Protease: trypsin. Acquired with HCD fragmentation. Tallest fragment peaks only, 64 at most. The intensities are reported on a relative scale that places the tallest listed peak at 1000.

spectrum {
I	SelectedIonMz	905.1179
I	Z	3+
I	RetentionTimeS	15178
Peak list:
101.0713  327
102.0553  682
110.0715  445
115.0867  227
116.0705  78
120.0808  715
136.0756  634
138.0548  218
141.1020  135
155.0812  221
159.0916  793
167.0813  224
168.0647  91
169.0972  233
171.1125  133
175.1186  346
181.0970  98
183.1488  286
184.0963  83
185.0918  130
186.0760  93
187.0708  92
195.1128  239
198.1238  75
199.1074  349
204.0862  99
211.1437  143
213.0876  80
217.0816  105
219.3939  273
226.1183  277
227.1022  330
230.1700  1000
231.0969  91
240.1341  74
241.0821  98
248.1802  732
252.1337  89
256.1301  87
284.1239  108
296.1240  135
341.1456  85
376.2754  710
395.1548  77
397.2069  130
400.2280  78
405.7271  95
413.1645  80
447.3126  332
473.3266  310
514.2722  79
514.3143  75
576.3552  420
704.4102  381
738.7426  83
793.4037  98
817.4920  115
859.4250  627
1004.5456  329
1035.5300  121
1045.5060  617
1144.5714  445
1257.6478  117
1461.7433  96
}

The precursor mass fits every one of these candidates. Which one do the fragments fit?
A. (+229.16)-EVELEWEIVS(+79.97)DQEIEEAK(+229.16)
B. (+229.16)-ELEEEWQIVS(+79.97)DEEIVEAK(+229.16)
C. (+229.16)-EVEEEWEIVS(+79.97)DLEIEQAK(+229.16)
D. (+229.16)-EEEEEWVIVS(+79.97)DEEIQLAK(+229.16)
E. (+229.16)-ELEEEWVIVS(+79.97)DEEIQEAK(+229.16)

(+229.16)-ELEEEWVIVS(+79.97)DEEIQEAK(+229.16), labeled E.

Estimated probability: 0.99
Peak labels:
ion	m/z
cleaved tag	230.1700
immonium W	159.0916
y1	376.2754
immonium E	102.0553
b5	859.4250
b6	1045.5060
b7	1144.5714
y3	576.3552
y4	704.4102
y2	447.3126
immonium Q	101.0713
b8	1257.6478
y5	817.4920